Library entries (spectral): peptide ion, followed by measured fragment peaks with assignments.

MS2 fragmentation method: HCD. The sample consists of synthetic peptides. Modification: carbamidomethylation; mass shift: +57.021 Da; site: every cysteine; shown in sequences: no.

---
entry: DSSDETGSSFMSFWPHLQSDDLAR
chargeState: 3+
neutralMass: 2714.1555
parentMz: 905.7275
mzs: [129.102,147.423,147.429,159.091,175.071,175.118,178.217,185.056,203.066,235.119,245.076,272.087,332.108,359.240,387.115,405.125,415.144,443.141,467.466,474.269,484.170,498.326,516.157,527.768,528.122,532.761,534.169,576.292,599.195,601.870,617.201,635.215,669.333,674.228,676.321,708.674,742.305,742.865,743.370,759.343,761.259,779.273,786.380,804.386,805.437,823.406,826.373,827.900,832.706,834.090,848.289,850.382,851.903,877.865,888.060,893.239,894.059,894.382,896.456,896.942,899.724,915.910,917.467,925.438,939.854,945.165,968.954,969.455,1012.468,1015.205,1022.978,1031.977,1040.979,1054.524,1059.533,1063.482,1070.552,1073.490,1079.541,1082.499,1091.505,1110.558,1147.014,1147.522,1150.598,1151.582,1151.729,1156.025,1166.455,1213.541,1229.603,1253.615,1257.051,1337.658,1387.649,1572.782,1596.910,1682.929,1709.616,1740.188]
intensities: [4,6,6,6,13,8,10,5,16,4,6,12,7,9,5,10,6,4,4,7,4,4,8,10,4,6,11,33,4,4,7,9,26,6,6,4,6,9,9,5,7,6,31,9,5,4,4,7,5,5,5,7,23,5,5,4,5,5,6,6,12,4,12,30,5,4,21,38,24,4,4,7,100,7,5,5,4,5,5,7,52,9,4,12,4,69,5,14,4,17,5,5,10,15,5,4,4,5,5,4]
annotation: [null,null,null,"imm W","a2+","y1+",null,"b2-H2O+","b2+","int(PH)","int(DE)","b3-H2O+","int(SDE)","y3+","b4-H2O+","b4+",null,null,null,"y4+",null,null,"b5-H2O+","y9++",null,null,"b5+","y10++",null,null,"b6-H2O+","b6+","y11++","b7-H2O+","y6+",null,null,"y12++","y12++ isotope",null,"b8-H2O+","b8+","y13++","y7+",null,null,null,null,null,null,"b9-H2O+",null,"y14++",null,null,null,null,null,null,null,"precursor-H2O+++",null,"y8+","y15++",null,null,"y16++","y16++ isotope","y17++",null,null,"y18-H2O++","y18++","y9+",null,null,null,null,null,"y19-H2O++","y19++",null,"y20-H2O++","y20-NH3++",null,"y10+",null,"y20++",null,"y21++",null,null,"y22++","y11+",null,null,null,null,null,null]
Match confidence: 0.99

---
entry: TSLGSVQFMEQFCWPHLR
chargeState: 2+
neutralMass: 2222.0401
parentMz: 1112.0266
mzs: [147.415,147.427,147.439,175.119,194.655,228.134,235.328,284.160,288.203,341.181,357.212,359.192,370.347,410.203,425.262,426.234,428.214,446.223,469.621,491.258,492.247,498.297,499.289,509.272,517.298,522.314,527.284,538.892,545.294,562.322,636.086,637.329,655.343,673.353,705.927,708.393,742.191,779.816,785.393,802.408,820.423,822.392,830.871,831.372,839.887,868.423,889.417,915.432,924.426,927.452,932.935,934.451,951.460,952.936,961.443,977.434,1009.481,1015.490,1017.987,1022.347,1049.545,1062.007,1062.494,1080.498,1085.505,1090.527,1094.021,1094.518,1097.530,1103.019,1103.520,1143.551,1190.545,1208.562,1272.593,1299.419,1319.590,1337.632,1355.633,1403.634,1488.619,1507.542,1515.667,1550.702,1610.720,1611.724,1661.752,1678.760,1683.719,1701.747,1702.741,1763.249,1777.835,1778.815,1865.833,1869.506,1913.629,1922.879,1927.466,1982.937]
intensities: [4,4,2,19,2,3,2,4,10,3,4,3,2,5,8,3,8,4,2,2,3,3,3,8,5,100,17,2,8,4,2,4,10,9,3,27,3,3,2,9,6,3,2,8,9,27,10,3,2,3,15,4,6,3,21,4,4,28,26,3,3,5,4,5,3,6,4,8,3,23,48,25,2,6,40,2,3,4,6,34,4,3,6,46,3,3,6,38,4,6,7,2,6,3,3,2,2,3,2,2]
annotation: [null,null,null,"y1+",null,"int(VQ)",null,"b3-H2O+","y2+","b4-H2O+","int(LGSV)","b4+",null,null,"y3+",null,"b5-H2O+","b5+",null,null,null,null,null,null,"a6+","y4+","b6-H2O+",null,"b6+",null,null,null,"b7-H2O+","b7+",null,"y5+",null,null,null,"b8-H2O+","b8+",null,"y12-H2O++","y12-NH3++","y12++","y6+","y13++",null,"y14-NH3++",null,"y14++",null,"b9+","y15-NH3++","y15++",null,"y16-NH3++","y7+","y16++",null,null,null,"b10-H2O+","b10+",null,null,null,null,null,"precursor-H2O++","precursor-NH3++","y8+","b11-H2O+","b11+","y9+",null,null,null,"b12+","y10+",null,null,"b13+","y11+",null,null,null,"y12+","b14-H2O+","b14+","b14+ isotope",null,"y13+",null,null,null,null,null,null,null]
Match confidence: 0.99

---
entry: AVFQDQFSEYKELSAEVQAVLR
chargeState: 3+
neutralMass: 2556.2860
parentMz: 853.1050
mzs: [120.081,129.102,136.076,143.118,171.113,175.119,178.218,214.086,215.140,230.330,244.166,254.150,261.674,262.401,272.160,276.135,295.113,297.738,298.138,319.003,350.155,353.217,363.111,391.162,458.308,532.946,537.692,545.264,553.198,575.307,582.184,586.367,651.490,651.784,671.886,685.435,694.667,706.743,722.643,731.394,736.841,738.538,741.701,753.421,767.327,772.052,780.440,784.722,787.938,789.937,790.566,793.383,796.402,798.964,809.031,813.895,814.479,816.927,829.084,830.939,837.473,837.973,847.087,861.454,885.514,916.207,934.994,938.529,972.548,989.533,990.029,991.047,997.525,999.024,1001.705,1019.564,1020.065,1021.761,1027.475,1047.570,1048.033,1056.530,1067.049,1085.633,1093.095,1093.604,1103.621,1112.559,1120.559,1133.554,1160.887,1193.150,1194.098,1214.673,1221.639,1361.254,1412.959,1484.199,1575.884,1816.969]
intensities: [37,19,12,36,25,13,23,12,9,10,9,13,10,9,11,19,9,9,9,9,11,16,10,14,15,9,9,9,11,9,10,29,11,12,11,30,12,10,10,11,21,10,10,14,10,12,14,10,28,10,11,12,35,9,10,9,33,9,9,12,16,20,13,15,33,9,51,22,86,14,20,9,20,33,10,19,29,10,10,16,12,90,12,14,14,24,12,13,64,13,10,10,100,15,9,11,10,12,14,10]
annotation: ["imm F",null,"imm Y","a2+","b2+","y1+",null,null,null,null,null,"int(LSA-H2O)",null,null,"int(LSA)","int(FQ)",null,null,null,null,null,null,null,"int(FQD)","y4+",null,null,null,null,null,null,"y5+",null,null,"y12++","y6+",null,null,null,null,"b12++",null,null,"y13++",null,null,null,null,null,null,null,"b13++","y20+++",null,null,null,"y7+",null,null,null,null,null,null,"y15++","y8+",null,"y16++",null,"y9+",null,null,null,null,"y17++",null,null,null,null,null,null,"y18-NH3++","y18++",null,"y10+",null,null,null,null,"y19++",null,null,null,"y20++","y11+",null,null,null,null,null,null]
Match confidence: 0.99